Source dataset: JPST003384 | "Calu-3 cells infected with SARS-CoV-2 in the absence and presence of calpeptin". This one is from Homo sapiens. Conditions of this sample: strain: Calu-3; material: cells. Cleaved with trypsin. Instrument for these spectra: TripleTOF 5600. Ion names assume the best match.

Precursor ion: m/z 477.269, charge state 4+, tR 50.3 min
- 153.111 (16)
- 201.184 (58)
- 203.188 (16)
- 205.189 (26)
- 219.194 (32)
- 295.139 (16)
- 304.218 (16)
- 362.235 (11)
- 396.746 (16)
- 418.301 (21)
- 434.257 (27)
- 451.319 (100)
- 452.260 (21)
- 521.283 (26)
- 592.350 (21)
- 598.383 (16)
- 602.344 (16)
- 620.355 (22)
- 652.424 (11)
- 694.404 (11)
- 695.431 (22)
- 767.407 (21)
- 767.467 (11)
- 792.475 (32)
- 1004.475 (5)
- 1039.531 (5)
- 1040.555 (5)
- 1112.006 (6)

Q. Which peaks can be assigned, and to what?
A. {"y1": 451.319, "y4": 792.475, "b1": 434.257, "b2": 521.283, "b3": 620.355, "y3": 695.431, "y5-H2O²⁺": 452.260, "a3": 592.350, "b4": 767.407, "y4²⁺": 396.746, "y2": 598.383, "b3-H2O": 602.344}

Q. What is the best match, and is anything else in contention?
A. (itraq8)-ESVFFAEPPFK(itraq8)
Certainty: very strong
Could also be: n/a

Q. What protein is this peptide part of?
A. Ankycorbin (RAI14, Q9P0K7), residues 303 to 313.

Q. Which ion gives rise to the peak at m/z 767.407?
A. m/z 767.407 is due to b4, that is, the first 4 residues (ESVF), charge 1+.